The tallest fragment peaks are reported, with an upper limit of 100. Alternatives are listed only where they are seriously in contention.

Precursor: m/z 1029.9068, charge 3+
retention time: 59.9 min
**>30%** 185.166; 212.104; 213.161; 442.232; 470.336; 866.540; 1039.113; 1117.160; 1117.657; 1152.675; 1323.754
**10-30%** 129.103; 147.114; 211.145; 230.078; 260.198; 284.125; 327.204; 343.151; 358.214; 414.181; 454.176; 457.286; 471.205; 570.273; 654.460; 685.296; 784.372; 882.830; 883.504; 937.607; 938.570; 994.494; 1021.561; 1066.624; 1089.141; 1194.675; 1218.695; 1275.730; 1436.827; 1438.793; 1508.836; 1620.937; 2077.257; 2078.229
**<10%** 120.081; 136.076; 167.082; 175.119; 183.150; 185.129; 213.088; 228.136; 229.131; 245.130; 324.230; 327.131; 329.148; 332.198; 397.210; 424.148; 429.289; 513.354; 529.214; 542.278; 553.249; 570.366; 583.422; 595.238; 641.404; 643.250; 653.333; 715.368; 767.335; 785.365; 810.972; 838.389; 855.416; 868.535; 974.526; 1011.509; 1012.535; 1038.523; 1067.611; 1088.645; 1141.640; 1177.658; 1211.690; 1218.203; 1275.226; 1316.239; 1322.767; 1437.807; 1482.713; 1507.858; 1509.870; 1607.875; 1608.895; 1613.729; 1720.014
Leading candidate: VLNDPNMAGVPFLVLANKQEAPDALPLLK (prob. 99%)
Matched intensity: 75% | Source protein: ADP-ribosylation factor-like protein 11 (ARL11, Q969Q4) | Position in protein: 106-134 | Taxon: Homo sapiens
Peaks accounted for: 120.081 Imm-F, 129.103 y1-H2O+, 147.114 y1+, 183.150 internal LP-CO, 185.129 internal LA, 185.166 a2+, 211.145 internal LP, 212.104 internal PN, 213.088 internal DP, 213.161 b2+, 228.136 internal LN, 230.078 internal ND, 245.130 internal PF, 260.198 y2+, 284.125 internal APD, 324.230 internal LPL, 327.131 internal NDP, 327.204 b3+, 329.148 internal QEA, 358.214 internal PFL, 397.210 internal PDAL, 414.181 internal PNMA, 442.232 b4+, 457.286 internal VPFL, 470.336 y4+, 471.205 internal PNMAG, 570.273 internal PNMAGV, 570.366 internal PFLVL, 583.422 y5+, 641.404 internal PFLVLA, 653.333 b6+, 654.460 y6+, 767.335 b7-NH3+, 784.372 b7+, 810.972 y15++, 838.389 b8-NH3+, 855.416 b8+, 866.540 y8+, 1011.509 b10+, 1039.113 y19++, 1066.624 y10+, 1088.645 y20++, 1089.141 y20++ isotope, 1117.160 y21++, 1117.657 y21++ isotope, 1152.675 y22++, 1177.658 y11-NH3+, 1194.675 y11+, 1218.203 y23++, 1218.695 y23++ isotope, 1275.226 y24++, 1275.730 y24++ isotope, 1322.767 y12+, 1323.754 y25++, 1436.827 y13+, 1507.858 y14+, 1620.937 y15+, 1720.014 y16+

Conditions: The sample was obtained from Homo sapiens. Fragmented by HCD.